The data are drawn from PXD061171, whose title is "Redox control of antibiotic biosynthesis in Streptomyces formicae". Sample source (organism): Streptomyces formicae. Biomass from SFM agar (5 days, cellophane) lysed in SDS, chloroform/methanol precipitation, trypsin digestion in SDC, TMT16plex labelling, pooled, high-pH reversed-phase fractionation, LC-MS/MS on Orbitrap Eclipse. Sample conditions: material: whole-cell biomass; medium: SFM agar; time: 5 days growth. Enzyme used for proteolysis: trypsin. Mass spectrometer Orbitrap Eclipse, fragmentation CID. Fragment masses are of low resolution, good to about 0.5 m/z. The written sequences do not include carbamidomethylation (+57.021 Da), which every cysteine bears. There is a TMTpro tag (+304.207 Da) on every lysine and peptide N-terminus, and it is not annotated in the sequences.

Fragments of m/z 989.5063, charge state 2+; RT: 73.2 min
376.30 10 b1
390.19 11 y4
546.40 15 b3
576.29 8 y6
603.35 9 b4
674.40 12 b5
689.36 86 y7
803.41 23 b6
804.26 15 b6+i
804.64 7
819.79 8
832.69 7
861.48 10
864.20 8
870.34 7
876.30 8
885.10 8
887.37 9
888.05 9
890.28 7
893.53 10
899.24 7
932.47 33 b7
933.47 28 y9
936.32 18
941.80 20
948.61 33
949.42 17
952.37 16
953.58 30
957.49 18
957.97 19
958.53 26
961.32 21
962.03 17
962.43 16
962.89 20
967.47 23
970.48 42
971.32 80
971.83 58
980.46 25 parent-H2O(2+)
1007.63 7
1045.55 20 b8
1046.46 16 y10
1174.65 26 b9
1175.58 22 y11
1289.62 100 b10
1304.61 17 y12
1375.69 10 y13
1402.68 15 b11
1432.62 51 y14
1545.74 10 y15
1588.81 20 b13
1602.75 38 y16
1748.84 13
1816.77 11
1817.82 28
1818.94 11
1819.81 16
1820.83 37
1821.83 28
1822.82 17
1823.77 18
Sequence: AGLGAEEIEDLGETGGR - 0.99
PTMs: only the fixed ones
Elemental formula: C76[13C]7H137N21[15N]2O32
Matched intensity: 45%
Bonds covered: 12 of 16
Observed mass: 1976.998 Da
Residues whose order the peaks leave open: G12-E13, T14-R17